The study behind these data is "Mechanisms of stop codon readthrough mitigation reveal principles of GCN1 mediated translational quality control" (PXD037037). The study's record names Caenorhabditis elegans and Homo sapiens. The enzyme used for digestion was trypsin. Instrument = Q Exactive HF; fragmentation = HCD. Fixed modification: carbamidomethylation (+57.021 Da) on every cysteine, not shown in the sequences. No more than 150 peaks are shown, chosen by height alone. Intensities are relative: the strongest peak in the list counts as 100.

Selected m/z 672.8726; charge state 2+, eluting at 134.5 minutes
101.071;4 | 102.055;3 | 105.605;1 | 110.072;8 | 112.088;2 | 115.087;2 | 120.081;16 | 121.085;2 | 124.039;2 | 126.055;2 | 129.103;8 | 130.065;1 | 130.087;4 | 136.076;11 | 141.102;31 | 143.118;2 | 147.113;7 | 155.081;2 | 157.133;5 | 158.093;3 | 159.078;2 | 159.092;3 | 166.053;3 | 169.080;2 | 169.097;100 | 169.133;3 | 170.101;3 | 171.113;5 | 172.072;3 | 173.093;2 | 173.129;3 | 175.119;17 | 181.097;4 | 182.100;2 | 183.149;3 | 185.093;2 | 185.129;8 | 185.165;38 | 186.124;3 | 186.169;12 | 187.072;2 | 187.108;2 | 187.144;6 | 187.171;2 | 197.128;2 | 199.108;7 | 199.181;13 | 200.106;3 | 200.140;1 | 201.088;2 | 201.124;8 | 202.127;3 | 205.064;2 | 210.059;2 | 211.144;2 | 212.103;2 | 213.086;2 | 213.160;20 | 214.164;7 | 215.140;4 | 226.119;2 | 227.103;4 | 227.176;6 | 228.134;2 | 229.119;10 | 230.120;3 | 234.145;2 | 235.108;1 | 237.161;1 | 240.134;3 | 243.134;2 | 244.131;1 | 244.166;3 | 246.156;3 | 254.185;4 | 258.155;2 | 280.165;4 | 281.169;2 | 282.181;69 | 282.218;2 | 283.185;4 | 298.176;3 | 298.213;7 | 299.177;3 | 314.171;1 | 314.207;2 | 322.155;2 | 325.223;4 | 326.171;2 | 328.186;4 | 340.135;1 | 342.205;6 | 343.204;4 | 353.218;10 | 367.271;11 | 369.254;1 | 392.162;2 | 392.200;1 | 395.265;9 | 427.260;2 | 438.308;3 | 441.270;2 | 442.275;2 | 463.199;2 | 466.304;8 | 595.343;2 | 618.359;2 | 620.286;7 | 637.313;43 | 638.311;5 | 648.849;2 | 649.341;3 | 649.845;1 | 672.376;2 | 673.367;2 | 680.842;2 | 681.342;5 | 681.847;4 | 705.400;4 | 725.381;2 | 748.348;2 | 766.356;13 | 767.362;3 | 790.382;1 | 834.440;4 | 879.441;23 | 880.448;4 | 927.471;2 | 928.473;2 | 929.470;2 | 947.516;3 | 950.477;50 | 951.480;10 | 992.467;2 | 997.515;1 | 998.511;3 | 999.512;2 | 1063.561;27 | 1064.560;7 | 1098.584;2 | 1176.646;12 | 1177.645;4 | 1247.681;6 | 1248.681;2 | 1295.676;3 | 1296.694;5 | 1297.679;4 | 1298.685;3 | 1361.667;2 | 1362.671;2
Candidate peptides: {"PALIALEPMYAR": "99%"}
Mods: none | Formula: C62H101N15O16S | Backbone bonds with an ion: 9 of 11 | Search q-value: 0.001 | Source protein: Mitotic chromosome and X-chromosome-associated protein mix-1 (mix-1, Q09591) | Location: 688-699 | Protein's organism: Caenorhabditis elegans
Marked peaks: 169.097 b2, 282.181 b3, 950.477 y8, 637.313 y5, 141.102 a2, 1063.561 y9, 879.441 y7, 175.119 y1, 199.181 LI-CO internal, 766.356 y6, 1176.646 y10, 136.076 Imm-Y, 367.271 a4, 951.480 y8 isotope, 395.265 b4, 466.304 b5, 185.129 AL internal, 199.108 EP-CO internal, 1064.560 y9 isotope, 298.213 ALI internal, 620.286 y5-NH3, 227.176 LI internal, 1247.681 y11, 638.311 y5 isotope, 157.133 AL-CO internal, 215.140 LE-CO internal, 1177.645 y10 isotope, 254.185 a3, 227.103 EP internal, 283.185 b3 isotope, 880.448 y7 isotope, 170.101 b2 isotope, 438.308 a5, 102.055 Imm-E, 246.156 y2, 158.093 y1-NH3, 767.362 y6 isotope, 748.348 y6-H2O, 243.134 LE internal, 392.162 PMY internal, 1248.681 y11 isotope, 112.088 Imm-R-NH3, 463.199 PMYA internal, 235.108 YA internal, 314.171 ALE internal